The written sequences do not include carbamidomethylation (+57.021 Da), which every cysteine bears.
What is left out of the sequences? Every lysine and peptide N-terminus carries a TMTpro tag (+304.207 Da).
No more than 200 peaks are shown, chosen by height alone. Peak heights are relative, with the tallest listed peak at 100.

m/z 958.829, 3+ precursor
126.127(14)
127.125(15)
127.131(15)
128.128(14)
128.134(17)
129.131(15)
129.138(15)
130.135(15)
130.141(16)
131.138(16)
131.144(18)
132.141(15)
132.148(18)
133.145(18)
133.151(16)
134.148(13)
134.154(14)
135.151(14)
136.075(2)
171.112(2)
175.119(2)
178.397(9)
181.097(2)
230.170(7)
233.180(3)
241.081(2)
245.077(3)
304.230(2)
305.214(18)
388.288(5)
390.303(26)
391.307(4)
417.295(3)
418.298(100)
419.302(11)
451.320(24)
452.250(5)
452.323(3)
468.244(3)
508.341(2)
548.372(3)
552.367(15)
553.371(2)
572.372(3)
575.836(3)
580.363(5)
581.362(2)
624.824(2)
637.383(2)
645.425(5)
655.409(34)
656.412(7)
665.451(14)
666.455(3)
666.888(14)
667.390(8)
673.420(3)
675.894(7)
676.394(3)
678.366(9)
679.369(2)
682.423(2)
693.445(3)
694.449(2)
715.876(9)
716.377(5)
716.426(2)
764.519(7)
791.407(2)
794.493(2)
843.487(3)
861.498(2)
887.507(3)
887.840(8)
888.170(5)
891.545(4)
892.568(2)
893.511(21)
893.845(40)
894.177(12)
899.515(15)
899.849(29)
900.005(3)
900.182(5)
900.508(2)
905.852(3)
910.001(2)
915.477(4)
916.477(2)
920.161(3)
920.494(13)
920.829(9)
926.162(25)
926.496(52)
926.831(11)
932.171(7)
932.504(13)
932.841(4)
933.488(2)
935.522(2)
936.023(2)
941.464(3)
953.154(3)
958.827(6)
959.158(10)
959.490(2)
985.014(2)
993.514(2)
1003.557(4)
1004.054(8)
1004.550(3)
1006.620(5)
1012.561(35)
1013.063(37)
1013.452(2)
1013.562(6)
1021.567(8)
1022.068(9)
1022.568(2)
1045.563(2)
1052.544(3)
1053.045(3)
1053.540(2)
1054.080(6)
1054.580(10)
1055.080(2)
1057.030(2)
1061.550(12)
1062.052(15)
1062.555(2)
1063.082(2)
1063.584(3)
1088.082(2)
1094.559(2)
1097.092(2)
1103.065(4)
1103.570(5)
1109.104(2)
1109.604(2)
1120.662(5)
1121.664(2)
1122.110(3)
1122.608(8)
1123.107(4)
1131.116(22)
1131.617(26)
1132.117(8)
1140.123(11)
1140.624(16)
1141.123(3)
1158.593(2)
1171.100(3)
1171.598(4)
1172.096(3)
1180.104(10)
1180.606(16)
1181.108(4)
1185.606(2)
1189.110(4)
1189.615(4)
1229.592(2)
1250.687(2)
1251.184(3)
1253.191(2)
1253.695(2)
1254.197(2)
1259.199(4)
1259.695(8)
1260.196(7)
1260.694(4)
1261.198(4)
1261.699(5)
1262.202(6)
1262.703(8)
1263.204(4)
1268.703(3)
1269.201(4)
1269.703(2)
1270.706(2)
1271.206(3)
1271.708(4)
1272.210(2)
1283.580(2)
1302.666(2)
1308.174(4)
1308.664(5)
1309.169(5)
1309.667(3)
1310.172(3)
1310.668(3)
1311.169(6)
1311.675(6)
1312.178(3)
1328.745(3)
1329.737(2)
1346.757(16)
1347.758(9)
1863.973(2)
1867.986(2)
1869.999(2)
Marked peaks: y1 at 451.320; y2 at 552.367; y3 at 665.451; y4 at 764.519; y6 at 1006.620; y7 at 1120.662; y9 at 1346.757; y17(2+) at 1061.550; b1 at 418.298; b3 at 572.372; b10(2+) at 624.824; y9-18 at 1328.745; y14-98(2+) at 900.005; y15-98(2+) at 935.522; y17-98(2+) at 1012.561; y17-18(2+) at 1052.544; y18-98(2+) at 1103.065; y20-98(2+) at 1180.104; b4-98 at 655.409; b10-98(2+) at 575.836; b12-98(2+) at 715.876; a1 at 390.303; precursor-98(3+) at 926.162; precursor-17(3+) at 953.154; precursor(3+) at 958.827; cleaved tag at 305.214; reporter ion at 126.127; reporter ion at 127.125; reporter ion at 127.131; reporter ion at 128.128; reporter ion at 128.134; reporter ion at 129.131; reporter ion at 129.138; reporter ion at 130.135; reporter ion at 130.141; reporter ion at 131.138; reporter ion at 131.144; reporter ion at 132.141; reporter ion at 132.148; reporter ion at 133.145; reporter ion at 133.151; reporter ion at 134.148; reporter ion at 134.154; reporter ion at 135.151; a1 M+1 at 391.307; b1 M+1 at 419.302; y1 M+1 at 452.323; y2 M+1 at 553.371; b4-98 M+1 at 656.412; y3 M+1 at 666.455; b12-98(2+) M+1 at 716.377; y14-98(2+) M+1 at 900.508; precursor-98(3+) M+1 at 926.496; precursor-98(3+) M+2 at 926.831; y15-98(2+) M+1 at 936.023; precursor(3+) M+1 at 959.158; precursor(3+) M+2 at 959.490; y17-98(2+) M+1 at 1013.063; y17-98(2+) M+2 at 1013.562; y17-18(2+) M+1 at 1053.045; y17-18(2+) M+2 at 1053.540; y17(2+) M+1 at 1062.052; y17(2+) M+2 at 1062.555; y18-98(2+) M+1 at 1103.570; y7 M+1 at 1121.664; y20-98(2+) M+1 at 1180.606; y20-98(2+) M+2 at 1181.108; y9-18 M+1 at 1329.737; y9 M+1 at 1347.758
Candidate: IPGT(+79.97)PGAGGRLS(+79.97)PENNQVLTK
Confidence in the match: 99%
Other candidates: none in contention
Modifications: phosphorylation on T4 and phosphorylation on S12 | Elemental formula: C106[13C]14H204N30[15N]4O42P2 | Matched intensity: 57% | Backbone bonds with an ion: 11 of 20 | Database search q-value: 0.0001 | Observed mass: 2873.465 Da | Order not shown by the fragments: P2-G3, P5-R10, L11-S12, P13-E14, N16-Q17

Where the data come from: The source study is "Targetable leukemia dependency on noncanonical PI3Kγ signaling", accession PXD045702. Species: Homo sapiens. Sample details: extract: phosphopeptide enrichment (Fe-NTA). Proteins were proteolysed with trypsin. How were the spectra acquired? On Orbitrap Fusion Lumos, using HCD.